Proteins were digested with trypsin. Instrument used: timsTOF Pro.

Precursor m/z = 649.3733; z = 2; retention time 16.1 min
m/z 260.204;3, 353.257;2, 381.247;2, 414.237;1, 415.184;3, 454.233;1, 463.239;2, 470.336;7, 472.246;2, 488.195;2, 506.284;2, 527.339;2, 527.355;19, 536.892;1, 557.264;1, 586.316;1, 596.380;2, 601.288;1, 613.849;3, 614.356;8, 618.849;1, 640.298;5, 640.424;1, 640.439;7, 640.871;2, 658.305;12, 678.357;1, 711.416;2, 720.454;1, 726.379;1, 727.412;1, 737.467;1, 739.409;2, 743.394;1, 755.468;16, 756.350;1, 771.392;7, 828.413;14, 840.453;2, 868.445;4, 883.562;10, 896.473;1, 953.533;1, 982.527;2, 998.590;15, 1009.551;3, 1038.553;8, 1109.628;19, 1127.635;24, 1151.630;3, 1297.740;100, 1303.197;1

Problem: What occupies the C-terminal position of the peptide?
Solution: K (lysine).

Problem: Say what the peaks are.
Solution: 470.336 -> y4; 527.355 -> y5 +G; 640.439 -> y6 +I; 755.468 -> y7 +D; 883.562 -> y8 +K; 998.590 -> y9 +D; 1127.635 -> y10 +E; 613.849 -> y11++ +V; 415.184 -> b4; 658.305 -> b6 +KD; 771.392 -> b7 +I; 828.413 -> b8 +G; 463.239 -> b9++ +P; 1038.553 -> b10 +L; 1151.630 -> b11 +I; 737.467 -> y7-H2O; 1109.628 -> y10-H2O; 640.298 -> b6-H2O; 454.233 -> b9-H2O++; 743.394 -> a7; 1297.740 -> parent; 414.237 -> int(KDIG)

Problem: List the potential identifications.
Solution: AVEDKDIGPLIK, 99%